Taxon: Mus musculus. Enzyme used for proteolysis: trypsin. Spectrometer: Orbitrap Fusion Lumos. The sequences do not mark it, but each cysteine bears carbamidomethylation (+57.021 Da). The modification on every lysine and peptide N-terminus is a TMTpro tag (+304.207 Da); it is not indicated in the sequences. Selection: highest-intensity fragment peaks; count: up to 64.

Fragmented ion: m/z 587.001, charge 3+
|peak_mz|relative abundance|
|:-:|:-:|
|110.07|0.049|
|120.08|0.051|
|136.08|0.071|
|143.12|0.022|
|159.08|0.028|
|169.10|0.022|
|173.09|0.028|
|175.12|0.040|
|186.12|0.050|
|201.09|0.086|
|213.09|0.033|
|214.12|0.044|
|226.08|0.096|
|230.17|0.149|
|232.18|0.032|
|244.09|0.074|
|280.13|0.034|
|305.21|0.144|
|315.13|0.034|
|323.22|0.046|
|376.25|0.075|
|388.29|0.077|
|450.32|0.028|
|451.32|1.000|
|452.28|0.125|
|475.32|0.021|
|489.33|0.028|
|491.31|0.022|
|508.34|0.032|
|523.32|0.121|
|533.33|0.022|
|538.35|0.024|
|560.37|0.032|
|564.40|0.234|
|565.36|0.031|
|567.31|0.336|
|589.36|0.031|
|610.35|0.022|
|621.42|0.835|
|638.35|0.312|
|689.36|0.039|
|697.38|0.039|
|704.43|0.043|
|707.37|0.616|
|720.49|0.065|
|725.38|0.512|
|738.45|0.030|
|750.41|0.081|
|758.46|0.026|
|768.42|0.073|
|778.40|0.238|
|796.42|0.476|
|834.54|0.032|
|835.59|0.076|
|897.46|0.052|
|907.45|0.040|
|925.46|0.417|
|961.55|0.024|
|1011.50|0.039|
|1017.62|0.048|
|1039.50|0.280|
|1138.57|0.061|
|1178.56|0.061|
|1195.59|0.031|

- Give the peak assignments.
  451.32 y1, 564.40 y2, 621.42 y3, 720.49 y4, 834.54 y5, 452.28 b1, 567.31 b2, 638.35 b3, 725.38 b4, 796.42 b5, 925.46 b6, 1039.50 b7, 1138.57 b8, 1195.59 b9, 707.37 b4-H2O, 778.40 b5-H2O, 907.45 b6-H2O, 1178.56 b9-NH3, 610.35 a3, 697.38 a4, 768.42 a5, 897.46 a6, 1011.50 a7, 159.08 int(AS), 173.09 int(AE-CO), 186.12 int(NV-CO), 201.09 int(AE), 214.12 int(NV), 226.08 int(EN-H2O), 244.09 int(EN), 315.13 int(AEN), 120.08 F immonium, 305.21 tag ion

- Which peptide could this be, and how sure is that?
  {"FDASAENVGIK": "confident"}